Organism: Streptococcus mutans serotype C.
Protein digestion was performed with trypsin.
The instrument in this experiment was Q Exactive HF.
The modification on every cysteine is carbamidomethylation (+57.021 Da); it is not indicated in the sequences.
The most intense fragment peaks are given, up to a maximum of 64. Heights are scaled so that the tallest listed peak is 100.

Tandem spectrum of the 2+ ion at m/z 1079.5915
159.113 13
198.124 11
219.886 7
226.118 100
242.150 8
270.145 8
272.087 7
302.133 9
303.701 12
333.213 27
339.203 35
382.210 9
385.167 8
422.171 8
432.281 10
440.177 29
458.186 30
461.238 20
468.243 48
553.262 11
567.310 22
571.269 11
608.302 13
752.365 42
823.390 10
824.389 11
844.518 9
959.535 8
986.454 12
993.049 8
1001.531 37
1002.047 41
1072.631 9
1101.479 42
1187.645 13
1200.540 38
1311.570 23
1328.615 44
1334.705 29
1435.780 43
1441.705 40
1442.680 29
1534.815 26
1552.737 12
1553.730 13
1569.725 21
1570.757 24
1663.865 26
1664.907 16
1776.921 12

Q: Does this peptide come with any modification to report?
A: None to report.

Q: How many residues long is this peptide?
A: The peptide is 20 residues long.

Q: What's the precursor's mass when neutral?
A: A neutral mass of 2157.168 Da follows from (m/z − 1.00728) × 2.

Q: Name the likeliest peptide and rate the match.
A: GVPQIEVTFDIDKNGIVSVK
Estimated confidence: 0.99

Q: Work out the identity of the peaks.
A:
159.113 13 none
198.124 11 none
219.886 7 none
226.118 100 none
242.150 8 none
270.145 8 none
272.087 7 none
302.133 9 none
303.701 12 none
333.213 27 y3
339.203 35 int(PQI)
382.210 9 b4
385.167 8 none
422.171 8 none
432.281 10 y4
440.177 29 none
458.186 30 none
461.238 20 none
468.243 48 int(PQIE)
553.262 11 none
567.310 22 int(PQIEV)
571.269 11 none
608.302 13 none
752.365 42 none
823.390 10 none
824.389 11 none
844.518 9 y8
959.535 8 y9
986.454 12 none
993.049 8 y18-NH3++
1001.531 37 y18++
1002.047 41 none
1072.631 9 y10
1101.479 42 none
1187.645 13 y11
1200.540 38 none
1311.570 23 none
1328.615 44 none
1334.705 29 y12
1435.780 43 y13
1441.705 40 none
1442.680 29 none
1534.815 26 y14
1552.737 12 none
1553.730 13 none
1569.725 21 none
1570.757 24 none
1663.865 26 y15
1664.907 16 none
1776.921 12 none
Probably mixed in: SVDSSIQIQVDYAGSFGDAAK, charge 2, m/z 1079.52; its peaks: b3 302.13, y6 608.30, y9 823.39, y10 986.45, y11 1101.48, y12 1200.54